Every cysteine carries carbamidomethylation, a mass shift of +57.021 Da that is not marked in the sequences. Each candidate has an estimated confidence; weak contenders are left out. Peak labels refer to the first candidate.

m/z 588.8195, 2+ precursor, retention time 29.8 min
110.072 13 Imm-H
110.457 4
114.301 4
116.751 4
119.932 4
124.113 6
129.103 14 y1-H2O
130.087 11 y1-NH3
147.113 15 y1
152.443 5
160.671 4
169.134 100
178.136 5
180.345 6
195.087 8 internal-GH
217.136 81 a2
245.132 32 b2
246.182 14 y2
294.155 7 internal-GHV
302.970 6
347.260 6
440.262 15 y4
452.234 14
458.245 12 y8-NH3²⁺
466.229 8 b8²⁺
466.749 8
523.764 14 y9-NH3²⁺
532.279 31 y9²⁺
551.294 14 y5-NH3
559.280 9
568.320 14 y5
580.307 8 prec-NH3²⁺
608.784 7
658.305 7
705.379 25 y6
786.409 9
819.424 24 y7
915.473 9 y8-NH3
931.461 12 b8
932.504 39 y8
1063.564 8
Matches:
  IMLNHQGHVK: 99%
Modifications: none
Molecular formula: C51H85N17O13S
Matched intensity: 66%
Cleavages seen: 8 of 9
Protein: Ribosomal protein S6 kinase beta-1 (RPS6KB1, P23443)
Protein positions: 224-233
Protein's organism: Homo sapiens
Neutral mass: 1175.624 Da

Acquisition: Taxonomy: Homo sapiens. Acquired with HCD fragmentation.